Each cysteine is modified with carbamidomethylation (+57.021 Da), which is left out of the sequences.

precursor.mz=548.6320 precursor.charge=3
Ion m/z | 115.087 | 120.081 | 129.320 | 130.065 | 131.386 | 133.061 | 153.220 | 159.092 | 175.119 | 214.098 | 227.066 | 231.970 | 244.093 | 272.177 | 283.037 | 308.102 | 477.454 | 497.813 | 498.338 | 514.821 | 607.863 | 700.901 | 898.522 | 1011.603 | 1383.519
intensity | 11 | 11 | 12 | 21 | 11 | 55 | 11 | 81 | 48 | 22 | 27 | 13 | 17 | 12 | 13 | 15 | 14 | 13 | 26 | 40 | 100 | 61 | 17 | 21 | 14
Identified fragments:
- 607.86: y9^2+
- 159.09: Imm-W
- 700.90: y10^2+
- 175.12: y1
- 514.82: y8^2+
- 227.07: b2-17
- 498.34: y4
- 1011.60: y8-17
- 898.52: y7-17
- 244.09: b2
- 120.08: Imm-F
Best hit: DQWWLNFRPLLR
Posterior probability: 0.90
Elemental formula: C79H114N22O17; Precursor error: +0.6 ppm; Share of listed intensity explained: 65%; Bond coverage: 5 of 11; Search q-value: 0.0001; Taxon: Sparus aurata; Neutral mass: 1642.874 Da; Residues the ladder does not order: D1-Q2, L5-R8, P9-L11

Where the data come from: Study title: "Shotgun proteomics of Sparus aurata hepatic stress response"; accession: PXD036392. Source organism: Sparus aurata. The sample: material: liver; trial: overcrowding; time: 54 days. Proteins were proteolysed with trypsin. Note that the instrument was Q Exactive.